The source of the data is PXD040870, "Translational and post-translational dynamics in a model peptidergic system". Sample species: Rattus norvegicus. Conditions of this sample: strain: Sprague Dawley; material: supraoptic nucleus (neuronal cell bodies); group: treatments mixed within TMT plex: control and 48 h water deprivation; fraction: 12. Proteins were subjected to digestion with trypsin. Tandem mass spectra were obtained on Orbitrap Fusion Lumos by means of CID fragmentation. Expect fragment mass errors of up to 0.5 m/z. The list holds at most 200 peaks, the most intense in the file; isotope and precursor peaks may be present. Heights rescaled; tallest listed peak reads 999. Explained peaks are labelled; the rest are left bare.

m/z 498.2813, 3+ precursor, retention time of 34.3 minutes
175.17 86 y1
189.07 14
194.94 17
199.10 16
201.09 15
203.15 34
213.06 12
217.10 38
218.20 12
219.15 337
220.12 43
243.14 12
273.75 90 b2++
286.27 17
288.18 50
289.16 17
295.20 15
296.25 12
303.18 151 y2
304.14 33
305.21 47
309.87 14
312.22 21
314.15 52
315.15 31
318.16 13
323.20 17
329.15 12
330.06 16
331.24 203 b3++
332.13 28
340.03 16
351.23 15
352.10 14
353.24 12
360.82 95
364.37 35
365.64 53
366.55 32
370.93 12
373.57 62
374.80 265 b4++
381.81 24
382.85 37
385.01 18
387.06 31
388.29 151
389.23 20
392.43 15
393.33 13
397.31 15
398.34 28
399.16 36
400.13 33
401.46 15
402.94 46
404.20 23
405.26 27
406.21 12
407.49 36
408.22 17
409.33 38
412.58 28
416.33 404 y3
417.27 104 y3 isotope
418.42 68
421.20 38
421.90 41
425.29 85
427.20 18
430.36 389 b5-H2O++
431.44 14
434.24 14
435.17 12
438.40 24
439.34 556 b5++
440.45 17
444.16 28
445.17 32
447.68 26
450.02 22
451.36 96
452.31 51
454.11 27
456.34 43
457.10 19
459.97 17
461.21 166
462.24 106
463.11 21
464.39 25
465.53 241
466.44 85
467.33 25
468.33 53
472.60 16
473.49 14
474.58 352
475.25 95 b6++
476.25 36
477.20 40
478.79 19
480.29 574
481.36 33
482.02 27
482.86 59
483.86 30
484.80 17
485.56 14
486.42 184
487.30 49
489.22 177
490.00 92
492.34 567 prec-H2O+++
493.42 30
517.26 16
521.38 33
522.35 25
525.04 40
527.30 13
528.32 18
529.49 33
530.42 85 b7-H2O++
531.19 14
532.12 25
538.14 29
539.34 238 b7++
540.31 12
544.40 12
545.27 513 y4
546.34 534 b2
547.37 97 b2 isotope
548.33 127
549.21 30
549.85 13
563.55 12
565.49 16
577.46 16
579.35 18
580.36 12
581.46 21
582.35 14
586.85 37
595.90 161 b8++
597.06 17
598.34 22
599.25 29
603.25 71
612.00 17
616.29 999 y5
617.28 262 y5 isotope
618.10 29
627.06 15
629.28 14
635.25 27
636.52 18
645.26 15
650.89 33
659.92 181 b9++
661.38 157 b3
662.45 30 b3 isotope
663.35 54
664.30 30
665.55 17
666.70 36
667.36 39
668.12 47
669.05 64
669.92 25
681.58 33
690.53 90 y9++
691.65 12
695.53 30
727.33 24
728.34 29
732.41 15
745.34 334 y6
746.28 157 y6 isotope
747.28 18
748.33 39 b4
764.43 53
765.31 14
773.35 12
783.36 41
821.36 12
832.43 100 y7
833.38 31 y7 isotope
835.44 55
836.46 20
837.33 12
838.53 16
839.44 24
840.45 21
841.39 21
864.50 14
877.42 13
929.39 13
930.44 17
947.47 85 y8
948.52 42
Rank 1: LK[TMTpro]DSEAELQR, 99%
Modified residues: a TMTpro tag on K2 | Formula: C57[13C]7H110N16[15N]2O22 | Monoisotopic mass: 1491.8218 Da | Precursor error: +0.2 ppm | Explained intensity: 50% | Bond coverage: 9 of 9